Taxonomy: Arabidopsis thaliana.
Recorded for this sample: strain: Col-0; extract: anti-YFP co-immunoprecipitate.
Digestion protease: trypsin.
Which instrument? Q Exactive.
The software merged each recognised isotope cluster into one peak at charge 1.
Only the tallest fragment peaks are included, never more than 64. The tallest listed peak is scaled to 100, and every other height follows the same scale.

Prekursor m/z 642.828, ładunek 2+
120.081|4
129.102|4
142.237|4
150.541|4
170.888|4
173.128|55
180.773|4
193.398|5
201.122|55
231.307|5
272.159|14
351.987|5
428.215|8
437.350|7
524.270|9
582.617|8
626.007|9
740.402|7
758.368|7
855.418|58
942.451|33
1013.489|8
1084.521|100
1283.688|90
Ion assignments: immonium F 120.081, y1-H2O 129.102, a2 173.128, b2 201.122, b3 272.159, y7++ 428.215, y4 524.270, y6 758.368, y7 855.418, y8 942.451, y9 1013.489, y10 1084.521
Hits:
- TVAASPFSYDVK (prob. 99%)
Formula: C59H89N13O19
Share of listed intensity explained: 70%
Bond coverage: 6 of 11
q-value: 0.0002
Protein match: La protein 1 (LA1, Q93ZV7)
Organism: Arabidopsis thaliana
Observed mass: 1283.641 Da